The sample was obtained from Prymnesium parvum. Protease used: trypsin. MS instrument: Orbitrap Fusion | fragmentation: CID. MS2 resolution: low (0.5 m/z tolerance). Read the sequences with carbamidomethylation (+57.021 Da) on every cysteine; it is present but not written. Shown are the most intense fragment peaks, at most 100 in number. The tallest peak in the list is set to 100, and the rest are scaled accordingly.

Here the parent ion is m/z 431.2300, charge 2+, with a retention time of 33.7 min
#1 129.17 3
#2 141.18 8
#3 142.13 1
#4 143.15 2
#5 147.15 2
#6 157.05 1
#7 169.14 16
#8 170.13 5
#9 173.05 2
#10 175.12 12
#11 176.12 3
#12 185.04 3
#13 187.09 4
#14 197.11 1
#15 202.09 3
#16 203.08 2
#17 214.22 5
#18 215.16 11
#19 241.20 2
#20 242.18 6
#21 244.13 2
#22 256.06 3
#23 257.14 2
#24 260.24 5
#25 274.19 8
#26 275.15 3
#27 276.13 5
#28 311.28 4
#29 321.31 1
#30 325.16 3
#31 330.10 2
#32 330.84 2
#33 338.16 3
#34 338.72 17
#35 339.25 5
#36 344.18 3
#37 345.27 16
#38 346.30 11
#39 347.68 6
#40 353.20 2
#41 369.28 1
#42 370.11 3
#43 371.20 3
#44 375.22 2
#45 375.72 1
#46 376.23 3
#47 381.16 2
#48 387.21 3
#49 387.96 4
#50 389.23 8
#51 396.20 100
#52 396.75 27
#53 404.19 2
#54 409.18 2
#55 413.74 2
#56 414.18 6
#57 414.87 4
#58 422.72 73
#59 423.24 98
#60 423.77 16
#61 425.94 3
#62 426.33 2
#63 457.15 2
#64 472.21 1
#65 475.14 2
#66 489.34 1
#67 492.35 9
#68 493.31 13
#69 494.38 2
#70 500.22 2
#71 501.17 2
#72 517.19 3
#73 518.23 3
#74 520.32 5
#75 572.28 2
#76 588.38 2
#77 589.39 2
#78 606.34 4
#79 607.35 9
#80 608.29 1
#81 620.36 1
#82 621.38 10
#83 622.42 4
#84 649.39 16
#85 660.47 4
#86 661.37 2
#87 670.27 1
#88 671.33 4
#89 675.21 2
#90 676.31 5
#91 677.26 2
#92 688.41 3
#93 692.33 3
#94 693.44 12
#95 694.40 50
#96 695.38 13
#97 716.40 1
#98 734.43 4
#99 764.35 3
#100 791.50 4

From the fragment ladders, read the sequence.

With m/z 431.2300 and charge 2+, the precursor has a neutral mass of 860.445 Da.

y series, read from the C-terminus, starting from water plus a proton (19.018):
y1 175.12: +156.10 = R
y2 274.19: +99.07 = V
y3 345.27: +71.08 = A
y4 492.35: +147.08 = F
y5 606.34: +113.99 = N
y6 693.44: +87.10 = S
What is left from the last y ion to MH+: 168.01 = a gap that could be A + P

b fragments, read from the N-terminus, starting with one proton (1.007):
b2 169.14: +168.13 = a gap that could be A + P
b4 370.11: +200.97 = a gap that could be N + S
b5 517.19: +147.08 = F
Interval from the last b ion to the full peptide (MH+ less H2O): 326.25 = perhaps Y + Y

Together the steps give <gap 168.13>SNFAVR, with each open stretch written as its mass.

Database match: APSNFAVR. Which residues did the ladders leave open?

AP accounts for the 168.13 gap (calc. 168.090).
The peptide's calculated mass is 860.450 Da.

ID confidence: 99%
Marked peaks:
175.12	y1
274.19	y2
345.27	y3
492.35	y4
606.34	y5
693.44	y6
396.20	y7^2+
169.14	b2
370.11	b4
517.19	b5
141.18	a2
422.72	p-H2O^2+